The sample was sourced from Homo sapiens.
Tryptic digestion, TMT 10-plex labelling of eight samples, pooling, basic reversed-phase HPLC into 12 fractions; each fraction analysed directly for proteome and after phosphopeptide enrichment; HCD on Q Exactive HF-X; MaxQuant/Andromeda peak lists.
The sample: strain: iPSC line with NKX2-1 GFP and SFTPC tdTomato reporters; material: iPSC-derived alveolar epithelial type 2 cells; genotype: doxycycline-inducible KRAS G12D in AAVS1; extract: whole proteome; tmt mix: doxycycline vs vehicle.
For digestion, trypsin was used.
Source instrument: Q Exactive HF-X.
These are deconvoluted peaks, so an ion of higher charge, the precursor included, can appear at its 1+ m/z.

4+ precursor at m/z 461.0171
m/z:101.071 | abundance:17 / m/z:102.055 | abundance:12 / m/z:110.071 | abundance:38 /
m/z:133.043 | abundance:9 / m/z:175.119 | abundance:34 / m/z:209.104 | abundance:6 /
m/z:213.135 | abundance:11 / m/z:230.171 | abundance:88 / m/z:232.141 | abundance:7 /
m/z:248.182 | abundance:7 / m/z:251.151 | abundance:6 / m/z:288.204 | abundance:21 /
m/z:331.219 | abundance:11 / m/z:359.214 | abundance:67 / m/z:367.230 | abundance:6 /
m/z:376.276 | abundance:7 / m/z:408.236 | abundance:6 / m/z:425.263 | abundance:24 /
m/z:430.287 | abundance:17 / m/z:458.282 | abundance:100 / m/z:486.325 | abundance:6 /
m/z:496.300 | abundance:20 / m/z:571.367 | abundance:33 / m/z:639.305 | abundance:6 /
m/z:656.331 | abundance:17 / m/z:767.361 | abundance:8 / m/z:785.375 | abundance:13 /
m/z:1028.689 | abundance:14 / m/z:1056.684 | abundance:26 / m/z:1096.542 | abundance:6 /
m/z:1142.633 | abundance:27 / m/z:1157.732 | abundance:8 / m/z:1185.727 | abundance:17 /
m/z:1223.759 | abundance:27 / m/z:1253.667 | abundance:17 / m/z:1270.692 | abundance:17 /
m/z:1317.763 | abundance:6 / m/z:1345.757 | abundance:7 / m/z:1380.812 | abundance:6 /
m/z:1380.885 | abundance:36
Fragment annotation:
| m/z | ion |
|---|---|
| 175.119 | y1 +R |
| 288.204 | y2 +I |
| 425.263 | y3 +H |
| 213.135 | y3^2+ |
| 496.300 | y4 +A |
| 656.331 | y5 +C(+57.02) |
| 785.375 | y6 +E |
| 1142.633 | y7 +K(+229.16) |
| 1270.692 | y8 +Q |
| 359.214 | b1 +(+229.16)-E |
| 458.282 | b2 +V |
| 571.367 | b3 +I |
| 1056.684 | b5 +QK(+229.16) |
| 1185.727 | b6 +E |
| 1345.757 | b7 +C(+57.02) |
| 408.236 | y3-NH3 |
| 639.305 | y5-NH3 |
| 767.361 | y6-H2O |
| 1253.667 | y8-NH3 |
| 331.219 | a1 |
| 430.287 | a2 |
| 1028.689 | a5 |
| 1157.732 | a6 |
| 1317.763 | a7 |
| 209.104 | int. AH |
| 251.151 | int. HI |
| 486.325 | int. QK(+229.16) |
| 101.071 | immonium Q |
| 102.055 | immonium E |
| 110.071 | immonium H |
| 133.043 | immonium C(cam) |
| 230.171 | intact tag |
Sequences that fit:
1. (+229.16)-EVIQK(+229.16)EC(+57.02)AHIR | confident, 99%
Modified residues: a TMT 6/10/11-plex tag on the N-terminus, a TMT 6/10/11-plex tag on K5 and carbamidomethylation on C7
Theoretical neutral mass: 1840.0395 Da
Share of listed intensity explained: 87%
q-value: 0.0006
Protein: AP-1 complex subunit gamma-like 2 (AP1G2, O75843)
Measured neutral mass: 1840.039 Da
Stretches of unproven order: none